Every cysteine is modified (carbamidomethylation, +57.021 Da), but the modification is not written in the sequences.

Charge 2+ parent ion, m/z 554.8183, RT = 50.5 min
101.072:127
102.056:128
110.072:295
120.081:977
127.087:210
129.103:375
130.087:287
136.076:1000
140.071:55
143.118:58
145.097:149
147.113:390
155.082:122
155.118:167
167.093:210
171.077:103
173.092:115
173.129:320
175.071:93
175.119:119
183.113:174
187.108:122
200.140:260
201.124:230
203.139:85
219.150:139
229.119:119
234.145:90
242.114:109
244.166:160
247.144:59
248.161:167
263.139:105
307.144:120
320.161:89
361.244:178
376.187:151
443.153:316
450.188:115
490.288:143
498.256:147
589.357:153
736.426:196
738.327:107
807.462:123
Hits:
* LSTAFVELTK - 0.99
Calculated mass: 1107.6176 Da
Precursor error: +4.0 ppm
Backbone bonds with an ion: 8 of 9
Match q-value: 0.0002
Residues the ladder does not order: L1-S2
Assigned peaks:
101.072:127 <unassigned>
102.056:128 <imm(E)>
110.072:295 <unassigned>
120.081:977 <imm(F)>
127.087:210 <unassigned>
129.103:375 <y1-H2O>
130.087:287 <y1-NH3>
136.076:1000 <unassigned>
140.071:55 <unassigned>
143.118:58 <unassigned>
145.097:149 <unassigned>
147.113:390 <y1>
155.082:122 <unassigned>
155.118:167 <unassigned>
167.093:210 <unassigned>
171.077:103 <unassigned>
173.092:115 <unassigned>
173.129:320 <a2>
175.071:93 <unassigned>
175.119:119 <unassigned>
183.113:174 <b2-H2O>
187.108:122 <unassigned>
200.140:260 <unassigned>
201.124:230 <b2>
203.139:85 <unassigned>
219.150:139 <unassigned>
229.119:119 <unassigned>
234.145:90 <unassigned>
242.114:109 <unassigned>
244.166:160 <unassigned>
247.144:59 <unassigned>
248.161:167 <y2>
263.139:105 <unassigned>
307.144:120 <unassigned>
320.161:89 <internal-TAF>
361.244:178 <y3>
376.187:151 <internal-FVE>
443.153:316 <unassigned>
450.188:115 <unassigned>
490.288:143 <y4>
498.256:147 <unassigned>
589.357:153 <y5>
736.426:196 <y6>
738.327:107 <unassigned>
807.462:123 <y7>

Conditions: Sample from Equus caballus. Conditions of this sample: material: synovial fluid; extract: ProteoMiner depleted. Digested with trypsin. The mass spectrometer used for acquisition was Q Exactive.